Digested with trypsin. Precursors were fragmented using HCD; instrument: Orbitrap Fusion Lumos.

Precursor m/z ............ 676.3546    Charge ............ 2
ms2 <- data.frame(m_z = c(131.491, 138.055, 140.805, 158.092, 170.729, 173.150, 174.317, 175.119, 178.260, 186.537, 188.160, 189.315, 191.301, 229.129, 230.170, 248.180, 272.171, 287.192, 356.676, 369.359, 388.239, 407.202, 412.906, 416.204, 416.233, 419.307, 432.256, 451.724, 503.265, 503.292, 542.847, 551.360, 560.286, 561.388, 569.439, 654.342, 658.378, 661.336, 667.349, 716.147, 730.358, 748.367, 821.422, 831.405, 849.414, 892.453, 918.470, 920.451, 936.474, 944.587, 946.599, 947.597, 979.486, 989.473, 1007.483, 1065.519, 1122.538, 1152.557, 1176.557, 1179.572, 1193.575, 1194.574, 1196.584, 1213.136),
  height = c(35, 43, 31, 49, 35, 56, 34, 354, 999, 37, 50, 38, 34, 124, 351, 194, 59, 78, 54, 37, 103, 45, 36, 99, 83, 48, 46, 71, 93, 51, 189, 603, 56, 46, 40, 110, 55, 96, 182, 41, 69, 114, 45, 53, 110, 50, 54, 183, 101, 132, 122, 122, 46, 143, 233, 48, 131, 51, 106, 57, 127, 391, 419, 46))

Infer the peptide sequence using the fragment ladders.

Precursor m/z 676.3546, charge 2+, neutral mass 1350.695 Da.

For the y series, read from the C-terminus and start from water plus a proton (19.018):
y1 175.119: +156.101 = R
y 432.256: +257.137 = perhaps R + T (order unknown)
y 503.292: +71.036 = A
y 936.474: +433.182 = an open gap
y 1065.519: +129.045 = E
End of the y ladder to MH+: 286.18 = G with the terminal +229.16

b series from the N-terminal end, starting value H+ (1.007):
b1 287.192: +286.185 = G with the terminal +229.16
b2 416.233: +129.041 = E
b3 503.265: +87.032 = S
b4 560.286: +57.021 = G
b5 661.336: +101.050 = T
b6 748.367: +87.031 = S
b7 849.414: +101.047 = T
b8 920.451: +71.037 = A
b9 1007.483: +87.032 = S
Gap from the last b ion to MH+ - H2O: 326.21 = an open gap

The complement of y 175.119 lies 170.11 from b 1007.483: perhaps A + V, or G + L/I (order unknown)

Result: [TMT6plex]-GESGTSTAS[gap 170.11]R, incomplete where a mass is shown.

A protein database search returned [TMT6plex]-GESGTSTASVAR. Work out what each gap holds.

170.11: VA, 170.106 by calculation
The peptide's calculated mass is 1350.694 Da.

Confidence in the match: confident
Explained peaks: 158.092 y(1)-NH3, 175.119 y(1), 229.129 y(2)-NH3, 230.170 tag ion, 287.192 b(1), 388.239 a(2), 416.233 b(2), 432.256 y(4), 503.265 b(3), 503.292 y(5), 560.286 b(4), 661.336 b(5), 667.349 prec-H2O^2, 730.358 b(6)-H2O, 748.367 b(6), 821.422 a(7), 831.405 b(7)-H2O, 849.414 b(7), 892.453 a(8), 918.470 y(10)-H2O, 920.451 b(8), 936.474 y(10), 979.486 a(9), 989.473 b(9)-H2O, 1007.483 b(9), 1065.519 y(11)